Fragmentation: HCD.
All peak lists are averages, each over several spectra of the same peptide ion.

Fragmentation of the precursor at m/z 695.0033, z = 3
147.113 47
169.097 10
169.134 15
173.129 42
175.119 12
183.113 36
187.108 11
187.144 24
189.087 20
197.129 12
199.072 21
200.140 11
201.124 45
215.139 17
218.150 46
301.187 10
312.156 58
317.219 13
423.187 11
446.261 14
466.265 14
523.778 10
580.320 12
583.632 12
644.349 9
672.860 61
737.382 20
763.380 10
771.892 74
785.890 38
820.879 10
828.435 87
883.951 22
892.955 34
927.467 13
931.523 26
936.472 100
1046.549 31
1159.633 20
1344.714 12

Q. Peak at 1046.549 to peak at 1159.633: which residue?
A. The gap equals 113.084 and corresponds to leucine or isoleucine (L/I), which has a residue mass of 113.084.

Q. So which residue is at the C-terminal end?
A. Lysine, written K.

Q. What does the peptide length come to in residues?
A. 18 residues in total.

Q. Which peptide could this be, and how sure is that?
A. {"ISELS[Phospho]EGQIDTLRDEVAK": "confident"}

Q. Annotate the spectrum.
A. 936.472 y17-98^2; 828.435 y15-98^2; 771.892 y14-98^2; 672.860 y12^2; 312.156 b3-18; 147.113 y1; 218.150 y2; 201.124 b2; 173.129 a2; 183.113 b2-18; 892.955 y16-98^2; 1046.549 y9; 931.523 y8; 187.144 TL-28 internal; 737.382 y13^2; 1159.633 y10; 215.139 TL internal; 446.261 y4; 466.265 y8^2; 317.219 y3; 1344.714 y12; 197.129 TL-18 internal; 580.320 y10^2; 200.140 y2-18; 820.879 y14^2; 523.778 y9^2; 644.349 y11^2

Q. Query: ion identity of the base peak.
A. The signal at m/z 936.472 is annotated y17-98^2: the last 17 residues (SELSEGQIDTLRDEVAK), charge 2+ after loss of phosphoric acid.